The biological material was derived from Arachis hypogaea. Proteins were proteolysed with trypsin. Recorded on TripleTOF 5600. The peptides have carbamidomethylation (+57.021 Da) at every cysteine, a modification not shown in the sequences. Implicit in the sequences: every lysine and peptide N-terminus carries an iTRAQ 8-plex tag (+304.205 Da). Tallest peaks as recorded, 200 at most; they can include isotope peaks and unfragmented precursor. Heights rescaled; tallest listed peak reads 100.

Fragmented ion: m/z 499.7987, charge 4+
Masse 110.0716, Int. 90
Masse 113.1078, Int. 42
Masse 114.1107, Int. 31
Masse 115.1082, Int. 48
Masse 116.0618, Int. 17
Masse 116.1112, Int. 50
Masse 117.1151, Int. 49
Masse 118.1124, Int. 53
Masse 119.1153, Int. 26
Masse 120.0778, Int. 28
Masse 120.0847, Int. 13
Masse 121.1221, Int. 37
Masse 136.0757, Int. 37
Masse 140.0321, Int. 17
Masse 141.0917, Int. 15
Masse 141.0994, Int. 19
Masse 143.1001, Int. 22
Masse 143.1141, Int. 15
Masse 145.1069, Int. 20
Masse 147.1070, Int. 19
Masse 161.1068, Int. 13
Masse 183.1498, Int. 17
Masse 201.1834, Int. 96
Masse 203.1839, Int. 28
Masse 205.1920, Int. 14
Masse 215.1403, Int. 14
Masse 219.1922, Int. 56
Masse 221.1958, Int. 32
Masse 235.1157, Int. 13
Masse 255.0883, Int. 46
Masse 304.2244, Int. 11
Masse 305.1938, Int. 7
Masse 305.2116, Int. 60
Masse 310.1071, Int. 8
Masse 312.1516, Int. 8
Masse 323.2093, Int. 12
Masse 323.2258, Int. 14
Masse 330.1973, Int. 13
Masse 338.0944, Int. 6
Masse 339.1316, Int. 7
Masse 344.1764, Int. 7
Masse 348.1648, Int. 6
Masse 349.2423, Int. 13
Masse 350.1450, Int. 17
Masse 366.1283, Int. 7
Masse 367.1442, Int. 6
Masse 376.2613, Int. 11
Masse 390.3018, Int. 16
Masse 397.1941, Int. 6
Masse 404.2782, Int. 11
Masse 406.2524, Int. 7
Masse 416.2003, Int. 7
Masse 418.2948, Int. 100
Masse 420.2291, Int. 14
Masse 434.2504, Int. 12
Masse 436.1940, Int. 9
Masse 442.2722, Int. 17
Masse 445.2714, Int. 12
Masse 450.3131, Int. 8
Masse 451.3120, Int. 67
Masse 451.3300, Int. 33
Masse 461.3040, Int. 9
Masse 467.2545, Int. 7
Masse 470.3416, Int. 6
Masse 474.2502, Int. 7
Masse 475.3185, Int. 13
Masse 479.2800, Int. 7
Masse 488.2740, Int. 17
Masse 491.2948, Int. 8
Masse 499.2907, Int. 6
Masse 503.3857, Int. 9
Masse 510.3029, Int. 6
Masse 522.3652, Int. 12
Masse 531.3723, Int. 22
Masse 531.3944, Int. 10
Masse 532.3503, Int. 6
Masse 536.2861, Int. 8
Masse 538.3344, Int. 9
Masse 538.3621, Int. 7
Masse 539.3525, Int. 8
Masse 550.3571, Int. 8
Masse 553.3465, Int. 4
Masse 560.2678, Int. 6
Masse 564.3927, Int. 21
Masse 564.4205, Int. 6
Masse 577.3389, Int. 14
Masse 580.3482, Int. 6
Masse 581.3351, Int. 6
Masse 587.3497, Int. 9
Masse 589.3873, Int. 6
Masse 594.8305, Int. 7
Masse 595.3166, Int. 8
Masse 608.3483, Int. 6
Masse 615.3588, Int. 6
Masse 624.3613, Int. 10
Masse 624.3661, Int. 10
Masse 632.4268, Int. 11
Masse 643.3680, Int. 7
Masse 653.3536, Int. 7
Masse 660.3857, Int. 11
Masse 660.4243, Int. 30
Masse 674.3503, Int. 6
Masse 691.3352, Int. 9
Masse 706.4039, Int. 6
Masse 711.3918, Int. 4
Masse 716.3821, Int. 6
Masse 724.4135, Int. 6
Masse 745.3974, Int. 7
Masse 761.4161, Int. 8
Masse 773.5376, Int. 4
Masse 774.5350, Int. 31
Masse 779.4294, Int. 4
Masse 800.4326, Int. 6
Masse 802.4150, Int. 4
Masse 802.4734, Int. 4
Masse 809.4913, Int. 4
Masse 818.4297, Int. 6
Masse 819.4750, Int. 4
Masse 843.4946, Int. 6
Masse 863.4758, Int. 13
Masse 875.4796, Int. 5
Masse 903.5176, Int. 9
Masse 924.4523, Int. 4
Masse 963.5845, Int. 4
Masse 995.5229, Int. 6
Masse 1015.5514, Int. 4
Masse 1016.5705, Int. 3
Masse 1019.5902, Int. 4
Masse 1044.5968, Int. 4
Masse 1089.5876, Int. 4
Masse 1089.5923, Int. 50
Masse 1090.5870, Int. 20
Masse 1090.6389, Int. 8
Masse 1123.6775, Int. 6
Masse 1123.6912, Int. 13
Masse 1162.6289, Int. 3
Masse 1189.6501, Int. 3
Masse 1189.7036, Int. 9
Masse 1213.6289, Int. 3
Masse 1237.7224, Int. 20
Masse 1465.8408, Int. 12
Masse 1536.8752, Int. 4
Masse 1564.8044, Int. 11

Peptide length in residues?
Residues: 12.

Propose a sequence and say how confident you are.
ILEVNPDHPIIK, 99%

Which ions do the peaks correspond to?
451.3120 is y1; 564.3927 is y2; 774.5350 is y4; 1123.6912 is y7; 1237.7224 is y8; 1465.8408 is y10; 418.2948 is b1; 531.3723 is b2; 660.4243 is b3; 660.3857 is y9-NH3^2; 724.4135 is y10-H2O^2; 390.3018 is a1; 503.3857 is a2; 632.4268 is a3; 350.1450 is internal PDH; 110.0716 is Imm-H; 305.2116 is cleaved tag; 113.1078 is tag reporter; 114.1107 is tag reporter; 115.1082 is tag reporter; 116.1112 is tag reporter; 117.1151 is tag reporter; 118.1124 is tag reporter; 119.1153 is tag reporter; 121.1221 is tag reporter

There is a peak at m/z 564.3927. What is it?
Peak m/z 564.3927 -> y2: the last 2 residues (IK), charge 1+.

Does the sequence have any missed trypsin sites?
No missed sites.

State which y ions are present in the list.
y1, y2, y4, y7, y8 and y10.